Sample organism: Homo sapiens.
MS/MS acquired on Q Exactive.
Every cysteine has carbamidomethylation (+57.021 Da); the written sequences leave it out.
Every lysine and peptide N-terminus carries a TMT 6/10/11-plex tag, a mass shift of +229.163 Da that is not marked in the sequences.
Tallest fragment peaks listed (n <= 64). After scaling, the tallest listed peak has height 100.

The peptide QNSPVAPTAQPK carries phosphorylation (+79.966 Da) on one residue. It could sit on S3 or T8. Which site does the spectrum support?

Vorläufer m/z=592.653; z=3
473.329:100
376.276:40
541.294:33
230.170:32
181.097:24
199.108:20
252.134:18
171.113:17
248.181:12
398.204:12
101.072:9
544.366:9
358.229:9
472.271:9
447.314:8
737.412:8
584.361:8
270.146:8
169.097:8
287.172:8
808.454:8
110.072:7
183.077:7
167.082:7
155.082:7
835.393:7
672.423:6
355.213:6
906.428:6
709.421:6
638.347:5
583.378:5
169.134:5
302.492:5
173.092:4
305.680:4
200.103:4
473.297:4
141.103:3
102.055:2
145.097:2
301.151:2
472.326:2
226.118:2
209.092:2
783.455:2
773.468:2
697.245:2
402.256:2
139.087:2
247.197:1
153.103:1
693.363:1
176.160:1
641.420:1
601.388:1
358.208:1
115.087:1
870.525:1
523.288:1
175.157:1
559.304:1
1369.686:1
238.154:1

Modification at S3 explains y5+ at 773.468, b5+ at 835.393 and b6+ at 906.428; modification at T8 does not. The modification sits at S3, so the peptide is QNS[+79.9663]PVAPTAQPK.

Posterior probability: 0.99
Assignments: y1+ at 376.276; y2+ at 473.329; y3+ at 601.388; y4+ at 672.423; y5+ at 773.468; y6+ at 870.525; b1+ at 358.229; b2+ at 472.271; b5+ at 835.393; b6+ at 906.428; y3-H2O+ at 583.378; y3-NH3+ at 584.361; b3-H3PO4+ at 541.294; b4-H3PO4+ at 638.347; b5-H3PO4+ at 737.412; b6-H3PO4+ at 808.454; int AP-CO at 141.103; int TA-CO at 145.097; int TA-H2O at 155.082; int AP at 169.097; int VA at 171.113; int TA at 173.092; int PT-H2O at 181.097; int PT at 199.108; int AQ at 200.103; int QP at 226.118; int APT-H2O at 252.134; int APT at 270.146; int TAQ at 301.151; int PTAQ at 398.204; Q immonium at 101.072; tag ion at 230.170